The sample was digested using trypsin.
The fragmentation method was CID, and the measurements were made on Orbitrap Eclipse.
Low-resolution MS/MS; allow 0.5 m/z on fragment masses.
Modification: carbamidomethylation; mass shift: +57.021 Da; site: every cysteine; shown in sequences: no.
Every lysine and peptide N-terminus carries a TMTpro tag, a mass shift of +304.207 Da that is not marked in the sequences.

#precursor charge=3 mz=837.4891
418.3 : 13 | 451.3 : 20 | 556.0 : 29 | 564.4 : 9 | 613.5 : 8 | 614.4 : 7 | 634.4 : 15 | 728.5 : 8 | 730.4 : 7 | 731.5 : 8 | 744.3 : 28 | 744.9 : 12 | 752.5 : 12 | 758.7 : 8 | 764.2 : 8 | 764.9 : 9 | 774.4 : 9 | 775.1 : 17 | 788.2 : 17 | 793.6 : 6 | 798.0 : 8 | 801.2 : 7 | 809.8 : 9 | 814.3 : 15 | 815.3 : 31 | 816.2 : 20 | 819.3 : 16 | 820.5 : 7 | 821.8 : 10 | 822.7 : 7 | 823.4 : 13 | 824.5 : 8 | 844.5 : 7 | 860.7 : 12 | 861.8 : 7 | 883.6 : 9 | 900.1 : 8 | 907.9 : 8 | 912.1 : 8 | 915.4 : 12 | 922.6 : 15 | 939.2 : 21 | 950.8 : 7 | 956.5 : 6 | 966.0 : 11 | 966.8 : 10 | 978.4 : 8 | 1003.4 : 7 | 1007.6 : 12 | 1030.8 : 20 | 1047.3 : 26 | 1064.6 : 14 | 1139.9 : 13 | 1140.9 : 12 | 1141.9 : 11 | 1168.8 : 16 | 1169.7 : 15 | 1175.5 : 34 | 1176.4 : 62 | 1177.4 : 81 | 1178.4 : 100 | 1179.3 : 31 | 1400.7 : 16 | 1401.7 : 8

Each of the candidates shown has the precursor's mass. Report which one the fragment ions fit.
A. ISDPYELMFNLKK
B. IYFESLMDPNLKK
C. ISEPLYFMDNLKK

The answer is C. b and y ions matched to peaks: 9 for A, 9 for B and 15 for C.

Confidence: confident, 99%
Matched peaks: 451.3 y1+; 883.6 y2+; 556.0 y4++; 613.5 y5++; 752.5 y7++; 939.2 y10++; 1003.4 y11++; 1047.3 y12++; 418.3 b1+; 634.4 b3+; 731.5 b4+; 844.5 b5+; 1007.6 b6+; 1400.7 b9+; 1030.8 b12++; 1401.7 b9+ 13C